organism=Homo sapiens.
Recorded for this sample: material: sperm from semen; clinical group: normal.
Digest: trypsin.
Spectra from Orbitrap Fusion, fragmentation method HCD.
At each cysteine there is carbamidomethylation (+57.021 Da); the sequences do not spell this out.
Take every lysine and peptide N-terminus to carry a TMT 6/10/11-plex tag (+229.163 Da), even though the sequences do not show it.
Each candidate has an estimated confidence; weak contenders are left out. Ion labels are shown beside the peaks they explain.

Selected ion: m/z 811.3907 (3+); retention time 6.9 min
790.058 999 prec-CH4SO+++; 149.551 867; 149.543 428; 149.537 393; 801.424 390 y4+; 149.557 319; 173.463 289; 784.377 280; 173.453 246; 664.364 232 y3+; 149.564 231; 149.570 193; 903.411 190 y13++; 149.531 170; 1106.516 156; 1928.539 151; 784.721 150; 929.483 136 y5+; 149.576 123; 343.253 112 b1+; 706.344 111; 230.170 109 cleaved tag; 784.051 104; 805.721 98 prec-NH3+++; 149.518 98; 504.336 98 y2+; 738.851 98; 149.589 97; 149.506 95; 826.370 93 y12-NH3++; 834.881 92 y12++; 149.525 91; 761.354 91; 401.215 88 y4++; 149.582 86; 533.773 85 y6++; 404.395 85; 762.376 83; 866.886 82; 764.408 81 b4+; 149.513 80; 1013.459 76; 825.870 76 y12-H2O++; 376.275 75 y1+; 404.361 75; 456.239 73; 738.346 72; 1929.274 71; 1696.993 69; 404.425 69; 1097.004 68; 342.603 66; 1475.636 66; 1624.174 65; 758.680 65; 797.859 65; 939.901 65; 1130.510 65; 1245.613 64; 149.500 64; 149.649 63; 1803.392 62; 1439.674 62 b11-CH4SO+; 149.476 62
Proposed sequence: LM(ox)HHQGECAGHQHCQK [0.99]
Chemical formula: C94[13C]8H160N32[15N]2O29S3
Theoretical neutral mass: 2431.1462 Da
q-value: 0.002
Protein: F-actin-capping protein subunit alpha-3 (CAPZA3, Q96KX2)
Species: Homo sapiens
Observed mass: 2431.150 Da